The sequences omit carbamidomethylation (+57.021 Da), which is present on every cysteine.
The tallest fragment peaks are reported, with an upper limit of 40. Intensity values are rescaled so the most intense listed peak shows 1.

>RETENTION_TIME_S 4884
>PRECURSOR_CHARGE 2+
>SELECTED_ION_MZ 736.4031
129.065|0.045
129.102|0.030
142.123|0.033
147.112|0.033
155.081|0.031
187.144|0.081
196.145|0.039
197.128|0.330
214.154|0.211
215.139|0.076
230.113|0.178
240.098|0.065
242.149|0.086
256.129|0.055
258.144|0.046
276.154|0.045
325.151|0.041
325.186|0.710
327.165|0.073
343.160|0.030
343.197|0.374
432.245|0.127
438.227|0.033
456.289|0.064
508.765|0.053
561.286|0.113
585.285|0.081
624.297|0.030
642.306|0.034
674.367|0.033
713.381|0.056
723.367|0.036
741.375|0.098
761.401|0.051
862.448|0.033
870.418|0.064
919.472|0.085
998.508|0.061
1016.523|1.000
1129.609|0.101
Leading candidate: LTQLPGTSIEGVEK
Match probability: 0.99
Modifications: none | Elemental formula: C64H110N16O23 | Mass error: -0.9 ppm | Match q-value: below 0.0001 | Observed mass: 1470.792 Da
Identified fragments: 129.102: y_1-H2O; 147.112: y_1; 155.081: int. PG; 187.144: a_2; 197.128: b_2-H2O; 214.154: int. QL-CO; 215.139: b_2; 230.113: int. TQ; 242.149: int. QL; 256.129: int. PGT; 258.144: y_2-H2O; 276.154: y_2; 325.186: b_3-H2O; 343.160: int. PGTS; 343.197: b_3; 432.245: y_4; 508.765: y_10++; 561.286: y_5; 585.285: int. PGTSIE; 674.367: y_6; 761.401: y_7; 862.448: y_8; 919.472: y_9; 998.508: y_10-H2O; 1016.523: y_10; 1129.609: y_11

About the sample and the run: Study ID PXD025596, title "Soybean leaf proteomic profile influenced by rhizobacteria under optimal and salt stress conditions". The analysed material came from Glycine max. The sample: material: leaf; setting: growth chamber, vermiculite; time: 28 days after planting. enzyme=trypsin. Which instrument? Q Exactive HF.